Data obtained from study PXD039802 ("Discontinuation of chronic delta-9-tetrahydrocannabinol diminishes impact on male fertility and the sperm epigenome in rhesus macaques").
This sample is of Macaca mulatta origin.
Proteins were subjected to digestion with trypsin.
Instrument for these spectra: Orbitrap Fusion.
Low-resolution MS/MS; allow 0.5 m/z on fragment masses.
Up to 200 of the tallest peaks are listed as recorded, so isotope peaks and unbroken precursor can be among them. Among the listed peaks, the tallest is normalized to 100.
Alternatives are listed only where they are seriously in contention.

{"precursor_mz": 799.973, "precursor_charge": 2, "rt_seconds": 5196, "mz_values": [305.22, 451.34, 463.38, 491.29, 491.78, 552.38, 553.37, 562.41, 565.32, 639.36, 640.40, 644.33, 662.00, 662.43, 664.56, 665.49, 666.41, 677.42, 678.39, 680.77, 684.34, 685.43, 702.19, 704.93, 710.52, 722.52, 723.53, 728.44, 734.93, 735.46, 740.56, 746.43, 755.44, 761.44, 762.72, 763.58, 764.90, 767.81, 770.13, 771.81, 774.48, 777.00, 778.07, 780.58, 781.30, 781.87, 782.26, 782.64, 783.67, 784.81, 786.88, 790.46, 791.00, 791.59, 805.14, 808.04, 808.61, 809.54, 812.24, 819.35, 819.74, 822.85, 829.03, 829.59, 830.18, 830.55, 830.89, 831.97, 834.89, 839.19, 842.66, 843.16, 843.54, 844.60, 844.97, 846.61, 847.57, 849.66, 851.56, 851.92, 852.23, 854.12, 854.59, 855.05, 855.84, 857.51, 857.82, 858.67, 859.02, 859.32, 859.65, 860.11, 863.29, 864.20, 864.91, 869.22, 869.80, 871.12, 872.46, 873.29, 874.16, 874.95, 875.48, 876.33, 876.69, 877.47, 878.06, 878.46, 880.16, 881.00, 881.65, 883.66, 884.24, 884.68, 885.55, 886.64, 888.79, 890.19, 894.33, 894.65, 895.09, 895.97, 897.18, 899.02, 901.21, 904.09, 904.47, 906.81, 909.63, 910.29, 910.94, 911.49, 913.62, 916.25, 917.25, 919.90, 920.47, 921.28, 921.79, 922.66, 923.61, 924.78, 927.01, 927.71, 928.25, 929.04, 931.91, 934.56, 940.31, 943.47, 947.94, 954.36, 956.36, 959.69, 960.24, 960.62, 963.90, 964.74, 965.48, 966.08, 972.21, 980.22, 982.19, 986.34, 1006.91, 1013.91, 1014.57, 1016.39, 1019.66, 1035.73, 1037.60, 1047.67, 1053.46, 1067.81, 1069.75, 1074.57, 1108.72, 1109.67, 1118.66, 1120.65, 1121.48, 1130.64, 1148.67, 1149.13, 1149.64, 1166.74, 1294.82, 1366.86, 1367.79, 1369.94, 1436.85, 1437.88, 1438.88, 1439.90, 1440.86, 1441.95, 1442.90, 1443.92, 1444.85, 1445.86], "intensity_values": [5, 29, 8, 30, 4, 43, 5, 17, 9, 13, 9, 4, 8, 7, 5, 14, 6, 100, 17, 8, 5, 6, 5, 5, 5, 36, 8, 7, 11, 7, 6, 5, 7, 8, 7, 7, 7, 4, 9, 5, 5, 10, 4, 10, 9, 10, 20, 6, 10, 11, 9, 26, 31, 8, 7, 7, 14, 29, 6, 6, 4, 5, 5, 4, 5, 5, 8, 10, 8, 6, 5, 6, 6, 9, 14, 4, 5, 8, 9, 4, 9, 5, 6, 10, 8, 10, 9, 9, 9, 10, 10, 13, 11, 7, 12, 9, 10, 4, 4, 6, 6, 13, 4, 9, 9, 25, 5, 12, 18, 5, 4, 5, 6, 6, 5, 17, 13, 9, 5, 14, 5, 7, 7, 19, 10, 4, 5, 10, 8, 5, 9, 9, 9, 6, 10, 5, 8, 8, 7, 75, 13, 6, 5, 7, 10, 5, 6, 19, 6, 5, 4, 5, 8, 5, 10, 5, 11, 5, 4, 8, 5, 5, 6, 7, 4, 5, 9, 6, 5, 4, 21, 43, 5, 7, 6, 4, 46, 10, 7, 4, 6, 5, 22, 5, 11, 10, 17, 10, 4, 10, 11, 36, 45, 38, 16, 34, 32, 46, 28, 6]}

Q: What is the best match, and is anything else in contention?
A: [TMTpro]-WADLSGITK[TMTpro]
Conf.: 0.99
Alternative assignments: none close

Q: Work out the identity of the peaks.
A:
ion	m/z
y1	451.34
y2	552.38
y3	665.49
y4	722.52
y5	809.54
y6	922.66
y7	1037.60
y8	1108.72
b1	491.29
b2	562.41
b3	677.42
b4	790.46
b5	877.47
b6	934.56
b7	1047.67
b8	1148.67
b8-H2O	1130.64
a1	463.38
precursor-H2O++	791.00
y2 isotope	553.37
y3 isotope	666.41
b3 isotope	678.39
y4 isotope	723.53
y6 isotope	923.61
y8 isotope	1109.67